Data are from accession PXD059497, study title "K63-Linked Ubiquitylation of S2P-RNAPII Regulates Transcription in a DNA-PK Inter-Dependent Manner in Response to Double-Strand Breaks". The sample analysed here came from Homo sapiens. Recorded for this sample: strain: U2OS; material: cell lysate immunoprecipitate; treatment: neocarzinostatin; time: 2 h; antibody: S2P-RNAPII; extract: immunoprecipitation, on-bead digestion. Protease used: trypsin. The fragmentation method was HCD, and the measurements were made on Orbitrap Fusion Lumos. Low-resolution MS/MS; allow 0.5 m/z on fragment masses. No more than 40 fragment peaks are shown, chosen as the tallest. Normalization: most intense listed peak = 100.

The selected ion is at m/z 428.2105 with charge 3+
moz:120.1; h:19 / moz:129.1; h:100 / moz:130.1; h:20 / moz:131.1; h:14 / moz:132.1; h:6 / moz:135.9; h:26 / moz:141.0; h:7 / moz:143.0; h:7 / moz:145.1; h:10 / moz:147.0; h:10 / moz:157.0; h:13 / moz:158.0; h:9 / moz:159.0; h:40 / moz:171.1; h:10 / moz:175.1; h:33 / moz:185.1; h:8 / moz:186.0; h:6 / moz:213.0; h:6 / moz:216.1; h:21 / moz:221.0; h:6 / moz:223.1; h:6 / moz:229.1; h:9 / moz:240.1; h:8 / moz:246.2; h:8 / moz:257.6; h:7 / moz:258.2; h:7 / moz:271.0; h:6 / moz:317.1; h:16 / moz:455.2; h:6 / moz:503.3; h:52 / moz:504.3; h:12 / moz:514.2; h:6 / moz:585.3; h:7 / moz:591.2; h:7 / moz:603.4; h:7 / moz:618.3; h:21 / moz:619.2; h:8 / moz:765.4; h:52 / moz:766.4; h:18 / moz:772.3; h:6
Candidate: TGGSSKFDWAAR
Est. probability: 0.99
Modifications: none; Theoretical neutral mass: 1281.6102 Da; Explained intensity: 45%; Backbone bonds with an ion: 8 of 11; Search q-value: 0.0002; Protein match: E3 ubiquitin-protein ligase TRIP12 (TRIP12, Q14669); Protein's organism: Homo sapiens; Neutral mass: 1281.610 Da; Order taken from the database: S4-K6
Explained peaks: immonium F at 120.1 | y1-H2O at 157.0 | y1 at 175.1 | b3 at 216.1 | y2-NH3 at 229.1 | y2 at 246.2 | y3 at 317.1 | y4 at 503.3 | y4+i at 504.3 | y11²⁺ at 591.2 | y5 at 618.3 | y5+i at 619.2 | y6 at 765.4 | y6+i at 766.4